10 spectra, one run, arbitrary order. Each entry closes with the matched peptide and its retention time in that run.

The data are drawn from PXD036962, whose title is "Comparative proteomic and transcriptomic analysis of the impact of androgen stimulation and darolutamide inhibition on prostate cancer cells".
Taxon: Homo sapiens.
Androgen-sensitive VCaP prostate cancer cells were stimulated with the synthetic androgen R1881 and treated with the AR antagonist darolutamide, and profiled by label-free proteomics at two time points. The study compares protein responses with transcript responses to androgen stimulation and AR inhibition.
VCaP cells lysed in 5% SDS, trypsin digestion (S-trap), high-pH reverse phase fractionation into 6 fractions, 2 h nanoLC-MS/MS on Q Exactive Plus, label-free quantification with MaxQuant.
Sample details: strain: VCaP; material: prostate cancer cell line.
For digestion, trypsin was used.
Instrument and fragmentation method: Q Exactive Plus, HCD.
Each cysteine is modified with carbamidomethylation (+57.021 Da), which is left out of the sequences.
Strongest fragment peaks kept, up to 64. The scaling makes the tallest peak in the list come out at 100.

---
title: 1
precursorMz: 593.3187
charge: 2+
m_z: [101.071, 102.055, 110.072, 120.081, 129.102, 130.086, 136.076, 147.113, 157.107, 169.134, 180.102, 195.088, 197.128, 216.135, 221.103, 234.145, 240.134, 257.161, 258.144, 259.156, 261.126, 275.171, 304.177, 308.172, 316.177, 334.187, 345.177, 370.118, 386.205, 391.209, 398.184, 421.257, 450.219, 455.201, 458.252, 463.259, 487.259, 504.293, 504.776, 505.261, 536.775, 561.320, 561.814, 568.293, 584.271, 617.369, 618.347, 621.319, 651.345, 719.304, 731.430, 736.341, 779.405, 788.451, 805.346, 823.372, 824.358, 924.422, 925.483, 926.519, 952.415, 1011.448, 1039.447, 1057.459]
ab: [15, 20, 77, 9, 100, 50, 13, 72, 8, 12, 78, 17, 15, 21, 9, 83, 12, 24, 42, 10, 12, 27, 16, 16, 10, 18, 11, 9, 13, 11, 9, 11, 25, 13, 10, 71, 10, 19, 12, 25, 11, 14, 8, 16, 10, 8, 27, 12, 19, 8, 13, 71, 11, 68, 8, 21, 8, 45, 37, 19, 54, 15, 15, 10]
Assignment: LM(ox)HGILTEQK (confidence 99%)
Peak labels:
* 147.11 = y1
* 275.17 = y2
* 505.26 = y4
* 618.35 = y5
* 731.43 = y6
* 788.45 = y7
* 463.26 = y8++
* 536.78 = y9++
* 261.13 = b2
* 398.18 = b3
* 568.29 = b5
* 129.10 = y1-H2O
* 130.09 = y1-NH3
* 257.16 = y2-H2O
* 258.14 = y2-NH3
* 386.21 = y3-H2O
* 504.78 = y9-CH4SO++
* 197.13 = b2-CH4SO
* 334.19 = b3-CH4SO
* 391.21 = b4-CH4SO
* 504.29 = b5-CH4SO
* 561.32 = p-CH4SO++
* 308.17 = internal-HGI
* 421.26 = internal-HGIL
* 101.07 = Q immonium
* 102.06 = E immonium
* 110.07 = H immonium
Further peaks fit a co-eluting peptide: RFPGYDSESK/2 at m/z 593.28, with y2 234.15, b2 304.18, y4 450.22, b4 458.25, b6 736.34, b7 823.37, b8 952.42, b9 1039.45
RT (min): 31.9

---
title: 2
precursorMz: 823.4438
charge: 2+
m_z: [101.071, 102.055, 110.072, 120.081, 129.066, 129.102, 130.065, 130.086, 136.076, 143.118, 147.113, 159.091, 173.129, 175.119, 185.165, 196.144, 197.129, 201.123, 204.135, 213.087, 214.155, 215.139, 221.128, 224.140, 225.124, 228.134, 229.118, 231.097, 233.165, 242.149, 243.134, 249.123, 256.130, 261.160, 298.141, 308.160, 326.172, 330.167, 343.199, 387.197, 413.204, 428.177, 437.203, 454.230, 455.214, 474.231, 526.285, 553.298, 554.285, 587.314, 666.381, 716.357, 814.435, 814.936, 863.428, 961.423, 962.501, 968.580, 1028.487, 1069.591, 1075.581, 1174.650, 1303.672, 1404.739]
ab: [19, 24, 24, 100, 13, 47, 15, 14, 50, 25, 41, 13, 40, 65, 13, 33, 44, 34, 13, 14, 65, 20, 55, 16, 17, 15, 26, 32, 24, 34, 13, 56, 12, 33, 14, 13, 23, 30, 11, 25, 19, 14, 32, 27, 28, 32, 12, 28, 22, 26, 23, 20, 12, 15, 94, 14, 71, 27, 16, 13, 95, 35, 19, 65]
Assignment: QLTEVLVFELSPDR (confidence 99%)
Peak labels:
* 175.12 = y1
* 387.20 = y3
* 474.23 = y4
* 587.31 = y5
* 716.36 = y6
* 863.43 = y7
* 962.50 = y8
* 1075.58 = y9
* 1174.65 = y10
* 1404.74 = y12
* 242.15 = b2
* 343.20 = b3
* 224.14 = b2-H2O
* 225.12 = b2-NH3
* 326.17 = b3-NH3
* 454.23 = b4-H2O
* 455.21 = b4-NH3
* 553.30 = b5-H2O
* 554.29 = b5-NH3
* 666.38 = b6-H2O
* 101.07 = a1
* 214.16 = a2
* 814.44 = p-H2O++
* 814.94 = p-NH3++
* 173.13 = internal-LS-CO
* 197.13 = internal-LT-H2O
* 201.12 = internal-LS
* 213.09 = internal-PD
* 215.14 = internal-LT
* 229.12 = internal-EV
* 231.10 = internal-TE
* 243.13 = internal-EL
* 330.17 = internal-TEV
* 413.20 = internal-LSPD
* 102.06 = E immonium
* 120.08 = F immonium
RT (min): 86.2

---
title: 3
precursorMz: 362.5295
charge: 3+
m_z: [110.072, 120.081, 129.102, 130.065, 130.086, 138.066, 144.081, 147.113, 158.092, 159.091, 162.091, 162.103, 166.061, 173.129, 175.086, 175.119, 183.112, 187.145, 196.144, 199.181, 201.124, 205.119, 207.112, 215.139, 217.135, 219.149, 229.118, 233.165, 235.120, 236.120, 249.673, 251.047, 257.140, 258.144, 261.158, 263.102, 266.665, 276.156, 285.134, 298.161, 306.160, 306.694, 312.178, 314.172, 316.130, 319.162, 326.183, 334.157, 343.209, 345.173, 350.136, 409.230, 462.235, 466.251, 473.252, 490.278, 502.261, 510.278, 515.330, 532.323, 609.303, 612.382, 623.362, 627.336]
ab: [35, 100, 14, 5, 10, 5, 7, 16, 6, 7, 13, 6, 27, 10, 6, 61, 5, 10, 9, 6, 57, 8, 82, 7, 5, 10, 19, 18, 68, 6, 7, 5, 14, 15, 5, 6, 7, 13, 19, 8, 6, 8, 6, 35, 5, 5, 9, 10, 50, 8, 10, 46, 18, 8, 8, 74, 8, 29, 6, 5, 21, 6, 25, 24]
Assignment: SFDLLTPHR (confidence 99%)
Peak labels:
* 175.12 = y1
* 312.18 = y2
* 409.23 = y3
* 205.12 = y3++
* 510.28 = y4
* 623.36 = y5
* 350.14 = b3
* 158.09 = y1-NH3
* 207.11 = a2
* 110.07 = H immonium
* 120.08 = F immonium
RT (min): 55.1

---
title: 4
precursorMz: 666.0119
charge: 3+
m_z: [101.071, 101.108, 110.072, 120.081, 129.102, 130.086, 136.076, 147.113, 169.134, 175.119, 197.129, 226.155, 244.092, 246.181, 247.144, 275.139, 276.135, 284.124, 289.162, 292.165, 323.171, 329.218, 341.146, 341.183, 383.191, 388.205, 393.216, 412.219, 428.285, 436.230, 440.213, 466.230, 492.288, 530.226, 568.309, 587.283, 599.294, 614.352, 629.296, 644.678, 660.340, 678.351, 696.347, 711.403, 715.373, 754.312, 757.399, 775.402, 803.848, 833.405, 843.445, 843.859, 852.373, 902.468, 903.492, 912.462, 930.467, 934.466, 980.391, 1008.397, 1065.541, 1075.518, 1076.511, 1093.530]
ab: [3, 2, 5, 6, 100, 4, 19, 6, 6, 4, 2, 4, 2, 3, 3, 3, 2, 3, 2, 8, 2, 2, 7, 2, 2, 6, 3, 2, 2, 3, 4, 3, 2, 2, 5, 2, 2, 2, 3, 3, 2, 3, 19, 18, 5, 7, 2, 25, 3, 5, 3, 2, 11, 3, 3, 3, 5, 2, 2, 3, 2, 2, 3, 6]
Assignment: KPDQVFQSYKPGEVM(ox)VK (confidence 99%)
Peak labels:
* 147.11 = y1
* 246.18 = y2
* 393.22 = y3
* 492.29 = y4
* 678.35 = y6
* 775.40 = y7
* 388.21 = y7++
* 903.49 = y8
* 934.47 = y16++
* 226.16 = b2
* 341.18 = b3
* 568.31 = b5
* 715.37 = b6
* 930.47 = b8
* 1093.53 = b9
* 129.10 = y1-H2O
* 130.09 = y1-NH3
* 329.22 = y3-CH4SO
* 428.29 = y4-CH4SO
* 614.35 = y6-CH4SO
* 711.40 = y7-CH4SO
* 323.17 = b3-H2O
* 912.46 = b8-H2O
* 1075.52 = b9-H2O
* 1076.51 = b9-NH3
* 101.11 = a1
* 902.47 = a8
* 1065.54 = a9
* 644.68 = p-CH4SO+++
* 660.34 = p-NH3+++
* 284.12 = internal-PGE
* 341.15 = internal-PDQ
* 383.19 = internal-PGEV
* 412.22 = internal-KPGE
* 440.21 = internal-PDQV
* 530.23 = internal-PGEVM(ox)
* 587.28 = internal-PDQVF
* 629.30 = internal-PGEVM(ox)V
* 101.07 = Q immonium
* 120.08 = F immonium
* 136.08 = Y immonium
RT (min): 44.1

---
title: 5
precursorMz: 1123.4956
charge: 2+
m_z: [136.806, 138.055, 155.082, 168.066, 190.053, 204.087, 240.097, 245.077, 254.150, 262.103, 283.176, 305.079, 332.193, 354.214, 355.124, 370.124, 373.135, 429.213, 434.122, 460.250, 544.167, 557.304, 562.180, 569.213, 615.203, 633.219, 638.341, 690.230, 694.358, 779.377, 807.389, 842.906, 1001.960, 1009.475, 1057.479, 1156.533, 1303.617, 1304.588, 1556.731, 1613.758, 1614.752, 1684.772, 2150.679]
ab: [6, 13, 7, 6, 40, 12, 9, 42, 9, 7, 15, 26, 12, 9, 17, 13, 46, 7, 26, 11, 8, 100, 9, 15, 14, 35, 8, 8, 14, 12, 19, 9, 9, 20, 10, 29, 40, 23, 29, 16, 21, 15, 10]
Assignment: (ac)-M(ox)DEQAGPGVFFSNNHPGAGGAK (confidence 99%)
Peak labels:
* 332.19 = y4
* 460.25 = y6
* 557.30 = y7
* 694.36 = y8
* 1009.48 = y11
* 1156.53 = y12
* 1303.62 = y13
* 1556.73 = y16
* 1613.76 = y17
* 807.39 = y17++
* 842.91 = y18++
* 190.05 = b1
* 305.08 = b2
* 434.12 = b3
* 562.18 = b4
* 633.22 = b5
* 690.23 = b6
* 370.12 = b3-CH4SO
* 544.17 = b4-H2O
* 615.20 = b5-H2O
* 155.08 = internal-GP
* 245.08 = internal-DE
* 254.15 = internal-PGV
* 355.12 = internal-DEQ-H2O
* 373.14 = internal-DEQ
* 1614.75 = y17 isotope
RT (min): 58.2

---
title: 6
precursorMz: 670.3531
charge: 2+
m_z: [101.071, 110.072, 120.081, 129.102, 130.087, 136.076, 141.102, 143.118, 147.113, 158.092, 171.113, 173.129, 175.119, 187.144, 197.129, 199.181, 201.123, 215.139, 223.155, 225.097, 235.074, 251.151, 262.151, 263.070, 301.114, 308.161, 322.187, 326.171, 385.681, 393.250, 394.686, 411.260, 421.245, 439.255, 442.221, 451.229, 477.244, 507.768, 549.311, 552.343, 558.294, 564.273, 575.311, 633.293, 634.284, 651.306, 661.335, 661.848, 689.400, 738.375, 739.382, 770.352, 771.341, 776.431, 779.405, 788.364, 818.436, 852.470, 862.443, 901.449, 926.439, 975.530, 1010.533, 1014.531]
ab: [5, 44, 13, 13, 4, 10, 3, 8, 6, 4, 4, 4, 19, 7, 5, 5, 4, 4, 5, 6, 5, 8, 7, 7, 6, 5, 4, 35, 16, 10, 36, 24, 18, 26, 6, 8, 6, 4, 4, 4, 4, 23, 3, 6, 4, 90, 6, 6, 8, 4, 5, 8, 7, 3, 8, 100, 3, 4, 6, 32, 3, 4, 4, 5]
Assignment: (pyro)-QLTLLHSSTNSR (confidence 99%)
Peak labels:
* 175.12 = y1
* 262.15 = y2
* 477.24 = y4
* 564.27 = y5
* 651.31 = y6
* 788.36 = y7
* 394.69 = y7++
* 901.45 = y8
* 451.23 = y8++
* 1014.53 = y9
* 507.77 = y9++
* 558.29 = y10++
* 326.17 = b3
* 439.26 = b4
* 552.34 = b5
* 689.40 = b6
* 776.43 = b7
* 158.09 = y1-NH3
* 633.29 = y6-H2O
* 634.28 = y6-NH3
* 770.35 = y7-H2O
* 771.34 = y7-NH3
* 385.68 = y7-H2O++
* 442.22 = y8-H2O++
* 308.16 = b3-H2O
* 421.25 = b4-H2O
* 197.13 = a2
* 411.26 = a4
* 187.14 = internal-LT-CO
* 215.14 = internal-LT
* 223.16 = internal-LH-CO
* 225.10 = internal-HS
* 251.15 = internal-LH
* 101.07 = Q immonium
* 110.07 = H immonium
RT (min): 57.9

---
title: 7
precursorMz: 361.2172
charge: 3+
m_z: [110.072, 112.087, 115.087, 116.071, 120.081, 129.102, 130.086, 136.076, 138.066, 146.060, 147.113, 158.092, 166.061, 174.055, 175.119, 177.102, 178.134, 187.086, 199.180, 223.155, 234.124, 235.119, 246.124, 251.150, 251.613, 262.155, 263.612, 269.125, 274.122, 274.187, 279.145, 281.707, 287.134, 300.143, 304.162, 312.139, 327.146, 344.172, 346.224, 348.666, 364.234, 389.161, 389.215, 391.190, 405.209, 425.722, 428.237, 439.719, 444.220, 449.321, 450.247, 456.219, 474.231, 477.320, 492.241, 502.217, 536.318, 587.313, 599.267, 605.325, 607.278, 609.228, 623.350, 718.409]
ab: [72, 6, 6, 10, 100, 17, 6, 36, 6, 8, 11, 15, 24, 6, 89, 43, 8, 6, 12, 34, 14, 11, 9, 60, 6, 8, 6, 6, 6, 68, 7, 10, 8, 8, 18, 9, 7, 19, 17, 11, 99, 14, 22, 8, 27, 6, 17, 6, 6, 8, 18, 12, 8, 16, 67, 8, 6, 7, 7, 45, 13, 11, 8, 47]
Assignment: LIHILSTER (confidence 99%)
Peak labels:
* 175.12 = y1
* 304.16 = y2
* 405.21 = y3
* 492.24 = y4
* 605.33 = y5
* 718.41 = y6
* 428.24 = y7++
* 364.23 = b3
* 477.32 = b4
* 158.09 = y1-NH3
* 287.13 = y2-NH3
* 474.23 = y4-H2O
* 587.31 = y5-H2O
* 346.22 = b3-H2O
* 199.18 = a2
* 449.32 = a4
* 223.16 = internal-IH-CO
* 251.15 = internal-IH
* 110.07 = H immonium
* 112.09 = R-NH3 immonium
RT (min): 47.4

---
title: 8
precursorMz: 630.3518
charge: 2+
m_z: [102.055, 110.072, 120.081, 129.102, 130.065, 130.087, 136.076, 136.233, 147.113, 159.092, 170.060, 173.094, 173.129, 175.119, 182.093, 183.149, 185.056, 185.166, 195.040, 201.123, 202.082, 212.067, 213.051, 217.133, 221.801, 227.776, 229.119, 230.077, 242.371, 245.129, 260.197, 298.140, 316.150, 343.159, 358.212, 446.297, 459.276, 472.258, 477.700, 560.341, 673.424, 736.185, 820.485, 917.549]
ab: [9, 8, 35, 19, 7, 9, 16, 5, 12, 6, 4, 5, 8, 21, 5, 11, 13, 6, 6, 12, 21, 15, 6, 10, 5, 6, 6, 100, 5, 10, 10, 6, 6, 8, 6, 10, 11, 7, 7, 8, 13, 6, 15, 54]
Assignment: DNLPFLNSVLK (confidence 99%)
Peak labels:
* 147.11 = y1
* 260.20 = y2
* 446.30 = y4
* 560.34 = y5
* 673.42 = y6
* 820.49 = y7
* 917.55 = y8
* 459.28 = y8++
* 230.08 = b2
* 343.16 = b3
* 129.10 = y1-H2O
* 130.09 = y1-NH3
* 212.07 = b2-H2O
* 213.05 = b2-NH3
* 202.08 = a2
* 217.13 = internal-PF-CO
* 245.13 = internal-PF
* 358.21 = internal-LPF
* 472.26 = internal-NLPF
* 120.08 = F immonium
RT (min): 85.9

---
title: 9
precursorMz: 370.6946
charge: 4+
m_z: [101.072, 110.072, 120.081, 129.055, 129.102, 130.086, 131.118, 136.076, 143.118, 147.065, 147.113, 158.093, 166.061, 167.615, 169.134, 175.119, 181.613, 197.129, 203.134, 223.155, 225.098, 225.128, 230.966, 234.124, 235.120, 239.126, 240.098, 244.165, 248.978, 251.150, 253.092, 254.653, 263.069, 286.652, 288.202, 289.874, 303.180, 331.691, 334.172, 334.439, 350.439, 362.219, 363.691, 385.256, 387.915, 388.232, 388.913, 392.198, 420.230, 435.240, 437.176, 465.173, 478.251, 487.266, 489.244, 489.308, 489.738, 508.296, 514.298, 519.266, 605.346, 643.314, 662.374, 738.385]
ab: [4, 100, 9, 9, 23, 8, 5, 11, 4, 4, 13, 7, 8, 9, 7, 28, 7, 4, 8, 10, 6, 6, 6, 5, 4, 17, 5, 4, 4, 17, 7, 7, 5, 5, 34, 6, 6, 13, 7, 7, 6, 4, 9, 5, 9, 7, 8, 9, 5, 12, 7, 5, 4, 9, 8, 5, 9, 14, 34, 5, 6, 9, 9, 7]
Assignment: KLHDM(ox)LGPHM(ox)LR (confidence 99%)
Peak labels:
* 175.12 = y1
* 288.20 = y2
* 435.24 = y3
* 286.65 = y4++
* 363.69 = y6++
* 420.23 = y7++
* 158.09 = y1-NH3
* 508.30 = y4-CH4SO
* 254.65 = y4-CH4SO++
* 662.37 = y6-CH4SO
* 331.69 = y6-CH4SO++
* 388.23 = y7-CH4SO++
* 362.22 = b3-NH3
* 181.61 = b3-NH3++
* 239.13 = b4-NH3++
* 110.07 = H immonium
RT (min): 26.6

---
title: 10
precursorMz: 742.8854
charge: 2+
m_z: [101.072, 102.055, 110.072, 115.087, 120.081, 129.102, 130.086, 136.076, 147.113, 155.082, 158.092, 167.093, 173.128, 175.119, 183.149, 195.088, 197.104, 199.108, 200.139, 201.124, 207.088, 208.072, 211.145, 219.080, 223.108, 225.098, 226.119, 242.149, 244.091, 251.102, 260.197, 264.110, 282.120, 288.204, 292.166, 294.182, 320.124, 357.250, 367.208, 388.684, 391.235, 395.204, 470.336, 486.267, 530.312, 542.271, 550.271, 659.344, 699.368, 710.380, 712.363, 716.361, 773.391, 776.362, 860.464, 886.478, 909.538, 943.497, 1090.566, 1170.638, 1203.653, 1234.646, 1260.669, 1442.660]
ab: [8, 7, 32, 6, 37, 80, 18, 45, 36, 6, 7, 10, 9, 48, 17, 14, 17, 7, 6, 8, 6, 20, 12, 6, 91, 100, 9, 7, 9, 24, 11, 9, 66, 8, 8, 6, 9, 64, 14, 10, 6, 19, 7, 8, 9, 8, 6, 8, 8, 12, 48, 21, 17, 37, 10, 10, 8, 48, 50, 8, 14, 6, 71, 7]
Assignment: SHGLFGLNENQLR (confidence 99%)
Peak labels:
* 175.12 = y1
* 288.20 = y2
* 659.34 = y5
* 773.39 = y6
* 886.48 = y7
* 943.50 = y8
* 1090.57 = y9
* 1203.65 = y10
* 1260.67 = y11
* 699.37 = y12++
* 225.10 = b2
* 282.12 = b3
* 395.20 = b4
* 542.27 = b5
* 158.09 = y1-NH3
* 207.09 = b2-H2O
* 264.11 = b3-H2O
* 197.10 = a2
* 367.21 = a4
* 167.09 = internal-HG-CO
* 195.09 = internal-HG
* 242.15 = internal-QL
* 244.09 = internal-NE
* 101.07 = Q immonium
* 102.06 = E immonium
* 110.07 = H immonium
* 120.08 = F immonium
RT (min): 57.3